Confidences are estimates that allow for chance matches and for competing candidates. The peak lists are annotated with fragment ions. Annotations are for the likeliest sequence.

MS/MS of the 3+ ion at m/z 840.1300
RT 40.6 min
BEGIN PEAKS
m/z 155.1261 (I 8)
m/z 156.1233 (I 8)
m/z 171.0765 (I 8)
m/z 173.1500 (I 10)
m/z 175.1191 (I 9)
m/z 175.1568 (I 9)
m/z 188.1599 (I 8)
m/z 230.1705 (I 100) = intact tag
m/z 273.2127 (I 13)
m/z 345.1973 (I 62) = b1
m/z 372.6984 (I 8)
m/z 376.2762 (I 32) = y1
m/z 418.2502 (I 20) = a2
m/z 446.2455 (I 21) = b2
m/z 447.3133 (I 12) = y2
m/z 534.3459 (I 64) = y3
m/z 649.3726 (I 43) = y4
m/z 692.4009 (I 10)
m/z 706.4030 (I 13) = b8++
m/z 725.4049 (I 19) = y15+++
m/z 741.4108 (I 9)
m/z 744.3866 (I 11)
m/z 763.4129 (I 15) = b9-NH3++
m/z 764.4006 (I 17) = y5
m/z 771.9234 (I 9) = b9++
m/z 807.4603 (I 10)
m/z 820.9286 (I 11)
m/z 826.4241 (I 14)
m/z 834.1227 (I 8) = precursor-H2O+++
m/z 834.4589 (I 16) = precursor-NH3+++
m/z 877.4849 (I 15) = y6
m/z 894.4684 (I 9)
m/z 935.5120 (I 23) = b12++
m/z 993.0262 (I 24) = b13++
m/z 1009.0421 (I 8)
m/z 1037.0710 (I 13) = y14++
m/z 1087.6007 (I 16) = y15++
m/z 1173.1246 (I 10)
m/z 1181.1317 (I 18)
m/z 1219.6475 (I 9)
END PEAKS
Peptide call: [TMT6plex]-DTPPK[TMT6plex]REEMVLDDSAK[TMT6plex]
Posterior probability: 0.90
Lower-ranked matches: none close
Error: -1.4 ppm
Intensity explained: 73%
Bond coverage: 10 of 15
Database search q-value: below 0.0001
Protein: Sarcoplasmic/endoplasmic reticulum calcium ATPase 1 (Atp2a1, Q8R429)
Observed mass: 2517.368 Da
Order taken from the database: P3-E8

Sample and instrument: The analysed material came from Mus musculus. Recorded for this sample: material: skeletal muscle. The proteins had been digested by trypsin. The mass spectrometer used for acquisition was Q Exactive HF.